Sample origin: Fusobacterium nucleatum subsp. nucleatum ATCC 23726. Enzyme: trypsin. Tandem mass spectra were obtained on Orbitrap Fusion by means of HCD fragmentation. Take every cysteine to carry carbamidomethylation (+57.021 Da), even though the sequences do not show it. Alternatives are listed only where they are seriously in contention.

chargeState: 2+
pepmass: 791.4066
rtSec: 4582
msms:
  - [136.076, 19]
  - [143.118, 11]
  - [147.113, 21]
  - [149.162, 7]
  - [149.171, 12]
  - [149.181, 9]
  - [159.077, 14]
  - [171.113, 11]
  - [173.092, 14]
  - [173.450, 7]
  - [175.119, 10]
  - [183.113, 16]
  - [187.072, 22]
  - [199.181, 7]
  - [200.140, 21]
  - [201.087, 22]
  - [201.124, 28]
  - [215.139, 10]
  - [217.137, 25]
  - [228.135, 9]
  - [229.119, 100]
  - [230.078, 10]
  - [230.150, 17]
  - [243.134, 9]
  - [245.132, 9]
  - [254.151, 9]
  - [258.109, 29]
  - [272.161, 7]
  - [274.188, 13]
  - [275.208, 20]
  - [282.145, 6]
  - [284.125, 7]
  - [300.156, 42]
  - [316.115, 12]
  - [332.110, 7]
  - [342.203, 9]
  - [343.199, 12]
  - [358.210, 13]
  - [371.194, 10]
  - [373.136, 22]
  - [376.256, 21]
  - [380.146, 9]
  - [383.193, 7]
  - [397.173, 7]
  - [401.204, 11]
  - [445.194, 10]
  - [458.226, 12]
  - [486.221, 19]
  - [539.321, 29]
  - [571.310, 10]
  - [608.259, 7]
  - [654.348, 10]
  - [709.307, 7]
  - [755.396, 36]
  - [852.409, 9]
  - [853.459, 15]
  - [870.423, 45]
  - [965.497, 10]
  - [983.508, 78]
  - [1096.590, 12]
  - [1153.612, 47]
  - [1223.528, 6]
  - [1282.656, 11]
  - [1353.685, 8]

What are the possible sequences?
#1 LDAEGILDTDYTKK 99%

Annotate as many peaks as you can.
229.12 (b2), 983.51 (y8), 1153.61 (y10), 870.42 (y7), 300.16 (b3), 755.40 (y6), 539.32 (y4), 258.11 (int AEG), 201.12 (a2), 187.07 (int DA), 373.14 (int DAEG), 201.09 (int AE), 376.26 (y3), 147.11 (y1), 275.21 (y2), 136.08 (imm(Y)), 486.22 (b5), 230.15 (int TK), 159.08 (int DA-CO), 173.09 (int AE-CO), 458.23 (a5), 1096.59 (y9), 316.12 (int DAE), 143.12 (int GI-CO), 1282.66 (y11), 171.11 (int GI), 654.35 (y5), 965.50 (y8-H2O), 445.19 (int LDTD), 371.19 (int AEGI), 342.20 (int ILD), 380.15 (int TDY), 852.41 (y7-H2O), 1353.69 (y12), 332.11 (int DTD), 272.16 (a3), 282.15 (b3-H2O)

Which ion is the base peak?
The m/z 229.119 peak is b2, meaning the first 2 residues (LD), charge 1+.

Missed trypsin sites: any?
The count is 1, after K13.

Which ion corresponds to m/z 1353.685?
m/z 1353.685: y12, the last 12 residues (AEGILDTDYTKK), charge 1+.

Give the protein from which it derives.
Small ribosomal subunit protein uS2 (rpsB, Q8RIH7), residues 120 to 133.